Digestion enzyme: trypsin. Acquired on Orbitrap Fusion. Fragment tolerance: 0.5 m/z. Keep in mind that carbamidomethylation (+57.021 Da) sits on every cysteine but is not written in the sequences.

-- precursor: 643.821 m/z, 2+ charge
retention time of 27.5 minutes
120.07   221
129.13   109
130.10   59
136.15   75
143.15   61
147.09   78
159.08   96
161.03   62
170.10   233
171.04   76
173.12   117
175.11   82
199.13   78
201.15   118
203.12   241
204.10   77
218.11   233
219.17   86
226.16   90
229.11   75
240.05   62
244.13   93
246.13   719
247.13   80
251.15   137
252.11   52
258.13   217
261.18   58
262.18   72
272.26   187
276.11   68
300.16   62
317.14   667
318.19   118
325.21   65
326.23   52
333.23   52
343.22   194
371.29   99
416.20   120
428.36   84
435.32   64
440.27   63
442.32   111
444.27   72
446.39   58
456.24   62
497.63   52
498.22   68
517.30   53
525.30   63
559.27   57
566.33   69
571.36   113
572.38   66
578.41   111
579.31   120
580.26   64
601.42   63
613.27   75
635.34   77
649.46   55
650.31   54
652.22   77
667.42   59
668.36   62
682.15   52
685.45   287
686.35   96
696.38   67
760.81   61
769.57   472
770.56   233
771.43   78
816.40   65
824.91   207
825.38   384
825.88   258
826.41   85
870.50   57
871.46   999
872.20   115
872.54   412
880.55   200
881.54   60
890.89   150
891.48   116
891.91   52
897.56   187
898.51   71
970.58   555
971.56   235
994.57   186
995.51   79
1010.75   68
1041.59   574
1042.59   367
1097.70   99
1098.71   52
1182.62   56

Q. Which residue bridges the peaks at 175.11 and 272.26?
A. Spacing 97.15 -> proline (P), residue mass 97.05.

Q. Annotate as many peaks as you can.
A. 175.11 is y1 +R, 272.26 is y2 +P, 343.22 is y3 +A, 442.32 is y4 +V, 571.36 is y5 +E, 685.45 is y6 +N, 871.46 is y7 +W, 970.58 is y8 +V, 1041.59 is y9 +A, 246.13 is b2 +NM, 317.14 is b3 +A, 416.20 is b4 +V, 325.21 is y3-H2O, 667.42 is y6-H2O, 668.36 is y6-NH3, 229.11 is b2-NH3, 300.16 is b3-NH3, 218.11 is a2, 159.08 is Imm-W, 686.35 is y6 M+1, 971.56 is y8 M+1, 1042.59 is y9 M+1

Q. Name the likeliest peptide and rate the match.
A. NMAVWNEVAPR
P(correct): 0.99

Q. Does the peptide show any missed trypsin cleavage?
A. None were missed.

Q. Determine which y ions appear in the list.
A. y1, y2, y3, y4, y5, y6, y7, y8 and y9.

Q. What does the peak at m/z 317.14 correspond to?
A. The ion b3 gives the peak at m/z 317.14; it corresponds to the first 3 residues (NMA), charge 1+.

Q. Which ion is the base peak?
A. Assignment for m/z 871.46: y7, i.e. the last 7 residues (WNEVAPR), charge 1+.